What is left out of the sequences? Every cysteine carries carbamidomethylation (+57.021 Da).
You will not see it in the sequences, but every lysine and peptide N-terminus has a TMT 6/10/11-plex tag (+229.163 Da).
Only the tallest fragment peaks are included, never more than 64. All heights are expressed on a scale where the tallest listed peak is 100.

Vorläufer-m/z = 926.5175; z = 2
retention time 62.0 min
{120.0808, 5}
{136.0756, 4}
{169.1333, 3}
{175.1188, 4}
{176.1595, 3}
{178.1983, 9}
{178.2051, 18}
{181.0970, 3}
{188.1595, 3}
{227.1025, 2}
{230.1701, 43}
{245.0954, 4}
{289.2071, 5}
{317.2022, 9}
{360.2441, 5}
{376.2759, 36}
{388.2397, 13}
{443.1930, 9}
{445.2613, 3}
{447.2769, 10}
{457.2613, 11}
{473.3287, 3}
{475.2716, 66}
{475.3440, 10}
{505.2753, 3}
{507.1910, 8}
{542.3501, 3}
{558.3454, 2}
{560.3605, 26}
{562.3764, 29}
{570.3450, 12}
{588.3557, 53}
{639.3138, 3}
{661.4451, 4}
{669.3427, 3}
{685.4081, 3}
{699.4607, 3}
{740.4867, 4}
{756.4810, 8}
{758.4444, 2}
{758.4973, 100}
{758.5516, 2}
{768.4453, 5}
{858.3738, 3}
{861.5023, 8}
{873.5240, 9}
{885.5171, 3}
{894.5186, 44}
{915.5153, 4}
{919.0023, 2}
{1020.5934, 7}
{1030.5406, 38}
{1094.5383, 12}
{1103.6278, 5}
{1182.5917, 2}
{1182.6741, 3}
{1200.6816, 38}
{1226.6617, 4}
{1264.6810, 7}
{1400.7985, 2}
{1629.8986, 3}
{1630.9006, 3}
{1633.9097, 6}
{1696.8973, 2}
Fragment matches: 758.50 -> y5; 475.27 -> b3; 588.36 -> b4; 894.52 -> prec-CH4SO(2+); 230.17 -> whole tag; 1030.54 -> b8-CH4SO; 1200.68 -> y9-CH4SO; 376.28 -> y1; 562.38 -> y3; 560.36 -> a4; 388.24 -> b2; 570.35 -> b4-H2O; 1094.54 -> b8; 457.26 -> b3-H2O; 475.34 -> y2; 447.28 -> a3; 317.20 -> b1; 873.52 -> y6; 507.19 -> int PM(+15.99)FD; 1020.59 -> y7; 1264.68 -> y9; 289.21 -> a1; 768.45 -> b6-CH4SO; 1103.63 -> y8-CH4SO; 120.08 -> F immonium; 360.24 -> a2; 245.10 -> int PM(+15.99); 661.45 -> y4; 740.49 -> y5-H2O; 1226.66 -> b10-CH4SO; 915.52 -> b7-CH4SO; 685.41 -> b5; 1400.80 -> y11-CH4SO
Sequence: SASLPM(+15.99)FDPVSVK (99%)
Elemental formula: C78[13C]8H140N16[15N]2O24S
Theoretical neutral mass: 1851.0218 Da
Mass error: -0.7 ppm
Intensity explained: 83%
Backbone bonds with an ion: 12 of 12
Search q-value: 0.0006
Protein match: Apolipoprotein B-100 (Apob, E9Q414)
Position in protein: 642-654
Organism: Mus musculus
Observed mass: 1851.020 Da

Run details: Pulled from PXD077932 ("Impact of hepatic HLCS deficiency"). The sample was taken from Mus musculus. Sample details: run type: fraction series; material: liver; genotype: Hlcs floxed; time: 24 h fasted; tmt mix: eGFP-injected control and iCre-injected Hlcs liver knockout; fraction: 8. Enzyme used for proteolysis: trypsin. Precursors were fragmented using HCD; instrument: Orbitrap Fusion Lumos.